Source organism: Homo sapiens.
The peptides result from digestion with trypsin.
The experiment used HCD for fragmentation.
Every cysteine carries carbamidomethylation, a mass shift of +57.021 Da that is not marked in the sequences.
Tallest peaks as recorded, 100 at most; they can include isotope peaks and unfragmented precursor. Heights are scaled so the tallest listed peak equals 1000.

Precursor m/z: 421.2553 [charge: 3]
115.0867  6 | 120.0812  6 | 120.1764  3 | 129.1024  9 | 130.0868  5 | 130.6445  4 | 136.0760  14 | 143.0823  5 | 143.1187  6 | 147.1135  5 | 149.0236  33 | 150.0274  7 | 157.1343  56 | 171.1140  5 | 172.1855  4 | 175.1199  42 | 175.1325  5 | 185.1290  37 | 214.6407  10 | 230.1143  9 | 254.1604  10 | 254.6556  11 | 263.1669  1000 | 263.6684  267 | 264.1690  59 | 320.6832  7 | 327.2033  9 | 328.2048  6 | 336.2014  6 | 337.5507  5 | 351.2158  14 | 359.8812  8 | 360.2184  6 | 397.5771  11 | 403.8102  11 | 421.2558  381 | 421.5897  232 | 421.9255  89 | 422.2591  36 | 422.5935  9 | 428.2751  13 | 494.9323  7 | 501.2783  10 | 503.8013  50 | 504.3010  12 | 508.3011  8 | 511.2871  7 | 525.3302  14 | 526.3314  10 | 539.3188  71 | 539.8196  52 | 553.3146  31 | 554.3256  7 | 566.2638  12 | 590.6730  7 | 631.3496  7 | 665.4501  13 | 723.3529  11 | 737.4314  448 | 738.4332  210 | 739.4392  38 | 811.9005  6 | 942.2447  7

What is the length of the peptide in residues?
11 residues.

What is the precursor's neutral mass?
The neutral mass is 1260.744 Da, from (m/z − 1.00728) × 3.

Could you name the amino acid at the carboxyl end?
Arginine, i.e. R.

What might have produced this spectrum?
1) ALAPLRDPPRR, almost certain, 99%

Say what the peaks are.
157.13 [a2] | 175.12 [y1] | 185.13 [b2] | 214.64 [y3++] | 254.16 [int(PR)] | 254.66 [y4-NH3++] | 263.17 [y4++] | 263.67 [y4++ isotope] | 264.17 [y4++ 2nd isotope] | 320.68 [y5++] | 336.20 [y8+++] | 351.22 [int(PPR)] | 359.88 [y9+++] | 360.22 [y9+++ isotope] | 397.58 [y10+++] | 421.26 [parent+++] | 421.59 [parent+++ isotope] | 421.93 [parent+++ 2nd isotope] | 422.26 [parent+++ 3rd isotope] | 428.28 [y3] | 503.80 [y8++] | 504.30 [y8++ isotope] | 508.30 [y4-NH3] | 525.33 [y4] | 539.32 [y9++] | 539.82 [y9++ isotope] | 737.43 [b7] | 738.43 [b7 isotope] | 739.44 [b7 2nd isotope]